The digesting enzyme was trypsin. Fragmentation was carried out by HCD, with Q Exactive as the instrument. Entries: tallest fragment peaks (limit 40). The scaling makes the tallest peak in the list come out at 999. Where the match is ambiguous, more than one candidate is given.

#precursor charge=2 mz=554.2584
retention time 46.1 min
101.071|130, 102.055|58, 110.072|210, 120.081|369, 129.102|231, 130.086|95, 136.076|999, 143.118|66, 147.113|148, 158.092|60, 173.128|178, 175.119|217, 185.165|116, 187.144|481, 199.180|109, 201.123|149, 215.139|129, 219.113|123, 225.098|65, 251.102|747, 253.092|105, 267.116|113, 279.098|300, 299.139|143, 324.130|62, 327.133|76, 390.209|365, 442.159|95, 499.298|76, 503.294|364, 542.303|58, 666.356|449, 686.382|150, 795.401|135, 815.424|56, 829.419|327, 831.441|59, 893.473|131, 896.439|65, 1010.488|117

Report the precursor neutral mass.
Taking the proton mass 1.00728 off the m/z and then multiplying by 2 gives 1106.502 Da.

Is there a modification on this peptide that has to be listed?
No.

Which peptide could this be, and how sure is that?
DYYYIGASR 99%

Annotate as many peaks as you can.
imm(Y) (136.076) | y1-NH3 (158.092) | y1 (175.119) | a2 (251.102) | b2 (279.098) | int. YY-CO (299.139) | int. YY (327.133) | y4 (390.209) | b3 (442.159) | y5 (503.294) | y6 (666.356) | y7 (829.419)

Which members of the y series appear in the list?
y1, y4, y5, y6 and y7.

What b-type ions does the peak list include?
b2 and b3.

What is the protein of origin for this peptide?
Dolichyl-diphosphooligosaccharide--protein glycosyltransferase subunit 2 (OstDelta, Q7K110), residues 89 to 97.

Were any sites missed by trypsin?
No site was missed.